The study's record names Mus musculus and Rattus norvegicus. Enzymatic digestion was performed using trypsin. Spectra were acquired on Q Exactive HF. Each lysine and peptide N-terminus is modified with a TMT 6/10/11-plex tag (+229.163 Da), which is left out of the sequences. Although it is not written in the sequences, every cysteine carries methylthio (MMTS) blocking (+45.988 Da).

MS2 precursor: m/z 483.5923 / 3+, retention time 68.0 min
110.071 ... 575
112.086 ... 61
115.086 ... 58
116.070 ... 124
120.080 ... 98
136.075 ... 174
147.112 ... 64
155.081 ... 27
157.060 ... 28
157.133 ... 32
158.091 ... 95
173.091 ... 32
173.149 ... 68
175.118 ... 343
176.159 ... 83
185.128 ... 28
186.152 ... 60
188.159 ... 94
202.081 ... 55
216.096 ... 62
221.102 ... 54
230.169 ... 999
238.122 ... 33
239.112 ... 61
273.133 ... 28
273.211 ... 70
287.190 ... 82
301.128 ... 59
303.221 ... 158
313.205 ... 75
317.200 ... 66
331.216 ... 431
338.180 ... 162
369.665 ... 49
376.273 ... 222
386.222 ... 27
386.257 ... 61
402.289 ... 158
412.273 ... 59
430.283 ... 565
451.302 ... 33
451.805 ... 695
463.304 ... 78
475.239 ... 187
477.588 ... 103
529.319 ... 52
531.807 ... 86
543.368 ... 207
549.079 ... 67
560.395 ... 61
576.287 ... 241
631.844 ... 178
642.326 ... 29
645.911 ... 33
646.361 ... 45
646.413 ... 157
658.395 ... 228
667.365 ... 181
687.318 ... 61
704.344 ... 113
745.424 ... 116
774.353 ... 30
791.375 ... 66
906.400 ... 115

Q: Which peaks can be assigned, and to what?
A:
y1 +R	175.118
y2 +Y	338.180
y3 +H	475.239
y3++	238.122
y4 +T	576.287
y5 +Q	704.344
y6 +S	791.375
y7 +D	906.400
b1 +T	331.216
b2 +V	430.283
b3 +I	543.368
b4 +D	658.395
b5 +S	745.424
y1-NH3	158.091
y5-NH3	687.318
y6-NH3	774.353
b2-H2O	412.273
a1	303.221
a2	402.289
precursor-H2O+++	477.588
int SQ	216.096
int TH-H2O	221.102
int TH	239.112
int HY-CO	273.133
int HY	301.128
imm. H	110.071
imm. R-NH3	112.086
imm. Y	136.075
cleaved tag	230.169

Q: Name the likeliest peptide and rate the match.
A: TVIDSQTHYR
Assignment confidence: 99%

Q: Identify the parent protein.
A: Transmembrane emp24 domain-containing protein 3 (Tmed3, Q78IS1, Mus musculus), residues 157 to 166 (not unique: other genes encoding it, 1).

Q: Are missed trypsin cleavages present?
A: No, none.

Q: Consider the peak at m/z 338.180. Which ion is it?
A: Peak at m/z 338.180, assigned y2: the last 2 residues (YR), charge 1+.